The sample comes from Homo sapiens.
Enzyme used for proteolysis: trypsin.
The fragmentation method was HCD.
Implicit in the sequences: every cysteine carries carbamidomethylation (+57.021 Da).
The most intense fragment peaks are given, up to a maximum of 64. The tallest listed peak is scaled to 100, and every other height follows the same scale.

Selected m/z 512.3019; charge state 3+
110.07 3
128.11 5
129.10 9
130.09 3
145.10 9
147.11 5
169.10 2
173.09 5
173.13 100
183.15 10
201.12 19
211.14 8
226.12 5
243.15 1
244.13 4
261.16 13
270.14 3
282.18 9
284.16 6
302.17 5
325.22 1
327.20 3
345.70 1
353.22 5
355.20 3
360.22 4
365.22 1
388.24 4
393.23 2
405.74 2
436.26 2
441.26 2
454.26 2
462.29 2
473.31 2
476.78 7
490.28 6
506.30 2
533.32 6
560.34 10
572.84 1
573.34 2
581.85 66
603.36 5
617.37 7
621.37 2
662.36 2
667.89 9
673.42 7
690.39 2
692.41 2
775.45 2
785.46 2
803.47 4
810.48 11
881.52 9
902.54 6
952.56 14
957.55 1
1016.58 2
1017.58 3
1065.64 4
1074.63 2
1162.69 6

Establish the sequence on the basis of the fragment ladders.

With a charge of 3+, the precursor at m/z 512.3019 amounts to 1533.884 Da as a neutral molecule.

Here is the y series, read from the C-terminus and starting from water plus a proton (19.018):
y1 147.11: +128.09 = K
y2 261.16: +114.05 = N
y3 360.22: +99.06 = V
y4 473.31: +113.09 = L/I
y5 560.34: +87.03 = S
y6 673.42: +113.08 = L/I
y7 810.48: +137.06 = H
y8 881.52: +71.04 = A
y9 952.56: +71.04 = A
y10 1065.64: +113.08 = L/I
y11 1162.69: +97.05 = P
Step from the final y ion to the whole peptide (MH+): 372.20 = an unread stretch

b series, N-terminal end first, starting from the mass of a proton (1.007):
b2 201.12: +200.11 = a gap consistent with L/I + S, or T + V
b3 302.17: +101.05 = T

Joining the ladders at b 302.17 and y 1162.69: 71.04 = A

Result: [200.11 Da]TAPLAAHLSLVNK, incomplete where a mass is shown. I and L are not distinguished.

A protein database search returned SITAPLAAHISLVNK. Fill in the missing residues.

The gap of 200.11 is SI, calculated 200.116.
Peptide mass: 1533.888 Da (calculated).

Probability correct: 99%
What each peak is: 110.07 Imm-H, 129.10 y1-H2O, 130.09 y1-NH3, 145.10 internal TA-CO, 147.11 y1, 169.10 internal AP, 173.09 internal TA, 173.13 a2, 183.15 internal PL-CO, 201.12 b2, 211.14 internal PL, 243.15 y2-H2O, 244.13 y2-NH3, 261.16 y2, 270.14 internal TAP, 282.18 internal APL, 284.16 b3-H2O, 302.17 b3, 327.20 internal LVN, 353.22 internal APLA, 355.20 b4-H2O, 360.22 y3, 393.23 internal LAAH, 405.74 y7^2+, 441.26 y8^2+, 473.31 y4, 476.78 y9^2+, 490.28 internal PLAAH, 506.30 parent-H2O^3+, 533.32 y10^2+, 560.34 y5, 572.84 y11-H2O^2+, 573.34 y11-H2O^2+ 13C, 581.85 y11^2+, 603.36 internal PLAAHI, 617.37 y12^2+, 667.89 y13^2+, 673.42 y6, 810.48 y7, 881.52 y8, 952.56 y9, 957.55 b10-H2O, 1065.64 y10, 1162.69 y11